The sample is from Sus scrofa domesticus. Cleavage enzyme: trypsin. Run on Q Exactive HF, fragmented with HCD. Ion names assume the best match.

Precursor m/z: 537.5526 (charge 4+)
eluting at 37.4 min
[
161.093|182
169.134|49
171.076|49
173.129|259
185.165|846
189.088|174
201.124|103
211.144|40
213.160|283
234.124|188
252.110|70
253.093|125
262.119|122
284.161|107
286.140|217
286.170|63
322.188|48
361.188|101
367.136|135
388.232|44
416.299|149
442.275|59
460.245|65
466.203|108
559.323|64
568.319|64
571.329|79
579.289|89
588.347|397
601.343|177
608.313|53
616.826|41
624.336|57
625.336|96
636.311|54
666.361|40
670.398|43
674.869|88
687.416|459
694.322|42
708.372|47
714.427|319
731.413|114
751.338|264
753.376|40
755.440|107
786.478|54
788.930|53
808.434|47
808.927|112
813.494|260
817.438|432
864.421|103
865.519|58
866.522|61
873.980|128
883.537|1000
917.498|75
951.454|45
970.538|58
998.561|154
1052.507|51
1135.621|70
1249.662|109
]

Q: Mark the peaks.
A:
416.299: y3
588.347: y5
687.416: y6
786.478: y7
883.537: y8
442.275: y8 2+
998.561: y9
1135.621: y10
568.319: y10 2+
1249.662: y11
625.336: y11 2+
674.869: y12 2+
731.413: y13 2+
788.930: y14 2+
817.438: y15 2+
873.980: y16 2+
917.498: y17 2+
213.160: b2
808.927: b16 2+
571.329: y5-NH3
670.398: y6-NH3
865.519: y8-H2O
866.522: y8-NH3
616.826: y11-NH3 2+
666.361: y12-NH3 2+
808.434: y15-H2O 2+
185.165: a2
161.093: int(TS-CO)
171.076: int(TS-H2O)
173.129: int(VT-CO)
189.088: int(TS)
201.124: int(VT)
252.110: int(NH)
253.093: int(HD)
286.140: int(IGD)
367.136: int(NHD)
466.203: int(VNHD)

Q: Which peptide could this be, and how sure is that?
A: {"LVTSIGDIVNHDPVVGDRLK": 0.99}
Further peaks fit a co-eluting peptide: NFVINVVNR/2 at m/z 537.81, with b2 262.119, b3 361.188, y3 388.232, y5 601.343, y6 714.427, y7 813.494